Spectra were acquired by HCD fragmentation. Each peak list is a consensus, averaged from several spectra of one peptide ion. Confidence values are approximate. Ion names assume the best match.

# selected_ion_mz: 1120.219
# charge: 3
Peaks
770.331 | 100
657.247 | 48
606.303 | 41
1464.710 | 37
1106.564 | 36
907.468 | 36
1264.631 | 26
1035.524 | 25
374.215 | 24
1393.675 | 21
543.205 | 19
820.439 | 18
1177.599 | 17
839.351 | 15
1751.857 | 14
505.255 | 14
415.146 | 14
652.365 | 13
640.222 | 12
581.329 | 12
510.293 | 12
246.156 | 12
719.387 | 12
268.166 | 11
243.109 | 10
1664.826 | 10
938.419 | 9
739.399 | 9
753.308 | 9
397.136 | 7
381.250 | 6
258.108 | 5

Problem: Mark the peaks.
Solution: 246.156 (y(2) +AR), 374.215 (y(3) +Q), 505.255 (y(4) +M), 606.303 (y(5) +T), 719.387 (y(6) +I), 820.439 (y(7) +T), 907.468 (y(8) +S), 1035.524 (y(9) +Q), 1106.564 (y(10) +A), 1177.599 (y(11) +A), 1264.631 (y(12) +S), 1393.675 (y(13) +E), 1464.710 (y(14) +A), 1664.826 (y(16) +SI), 1751.857 (y(17) +S), 415.146 (b(4)), 543.205 (b(5) +Q), 657.247 (b(6) +N), 770.331 (b(7) +L), 397.136 (b(4)-H2O), 640.222 (b(6)-NH3), 753.308 (b(7)-NH3), 839.351 (b(8)-H2O), 938.419 (b(9)-H2O), 258.108 (a(3)), 243.109 (QN internal), 268.166 (PVA internal), 381.250 (PVAL internal), 510.293 (PVALE internal), 581.329 (PVALEA internal)

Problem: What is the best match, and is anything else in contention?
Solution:
1. Q[Gln->pyro-Glu]SSEQNLSVPVALEAASSIAESAAQSTITMQAR (near certain, 99%)

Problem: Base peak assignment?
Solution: m/z 770.331: b(7), the first 7 residues (QSSEQNL), charge 1+.